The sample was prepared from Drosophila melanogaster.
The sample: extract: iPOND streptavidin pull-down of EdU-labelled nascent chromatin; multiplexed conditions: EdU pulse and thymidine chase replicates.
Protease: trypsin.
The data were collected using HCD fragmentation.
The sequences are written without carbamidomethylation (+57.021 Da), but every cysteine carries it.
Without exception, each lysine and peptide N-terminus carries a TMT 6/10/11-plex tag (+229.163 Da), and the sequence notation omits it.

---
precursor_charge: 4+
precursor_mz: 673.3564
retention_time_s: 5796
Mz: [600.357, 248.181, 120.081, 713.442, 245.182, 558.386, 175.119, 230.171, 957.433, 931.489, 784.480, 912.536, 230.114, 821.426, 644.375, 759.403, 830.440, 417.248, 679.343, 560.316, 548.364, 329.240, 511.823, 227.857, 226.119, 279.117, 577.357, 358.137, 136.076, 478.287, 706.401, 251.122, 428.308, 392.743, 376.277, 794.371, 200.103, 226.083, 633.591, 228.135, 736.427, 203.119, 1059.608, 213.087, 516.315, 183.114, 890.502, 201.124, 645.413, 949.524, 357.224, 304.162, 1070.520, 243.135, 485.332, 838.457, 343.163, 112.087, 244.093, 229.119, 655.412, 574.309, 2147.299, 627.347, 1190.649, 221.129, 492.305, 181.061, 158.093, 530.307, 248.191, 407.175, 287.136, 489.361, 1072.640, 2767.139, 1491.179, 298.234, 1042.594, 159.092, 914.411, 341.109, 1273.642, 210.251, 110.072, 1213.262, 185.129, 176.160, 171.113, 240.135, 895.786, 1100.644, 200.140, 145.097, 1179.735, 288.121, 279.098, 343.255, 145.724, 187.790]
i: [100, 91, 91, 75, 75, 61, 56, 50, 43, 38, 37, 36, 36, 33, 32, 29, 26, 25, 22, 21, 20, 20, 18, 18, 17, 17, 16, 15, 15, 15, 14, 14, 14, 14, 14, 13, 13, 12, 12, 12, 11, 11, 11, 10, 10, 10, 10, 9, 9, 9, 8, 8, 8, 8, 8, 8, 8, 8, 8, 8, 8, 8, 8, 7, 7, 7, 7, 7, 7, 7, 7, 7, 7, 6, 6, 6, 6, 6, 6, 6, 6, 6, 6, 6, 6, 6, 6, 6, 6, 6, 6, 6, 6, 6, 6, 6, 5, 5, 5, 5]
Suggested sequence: VVGDLAQFMVQNDLTADQVLER [0.99]
Monoisotopic mass: 2689.3948 Da; Explained intensity: 43%; Backbone bonds with an ion: 18 of 21; Observed mass: 2689.396 Da; Stretches of unproven order: V10-Q11, N12-L14
Peak annotations: [(112.087, "R-NH3 immonium"), (120.081, "F immonium"), (158.093, "y1-NH3"), (175.119, "y1"), (230.171, "intact tag"), (287.136, "y2-NH3"), (288.121, "int TAD"), (304.162, "y2"), (329.240, "b1"), (343.163, "int NDL"), (358.137, "int QND"), (407.175, "int QFM"), (417.248, "y3"), (428.308, "b2"), (485.332, "b3"), (516.315, "y4"), (600.357, "b4"), (627.347, "y5-NH3"), (644.375, "y5"), (713.442, "b5"), (759.403, "y6"), (784.480, "b6"), (830.440, "y7"), (912.536, "b7"), (931.489, "y8"), (1059.608, "b8"), (1190.649, "b9"), (1273.642, "y11")]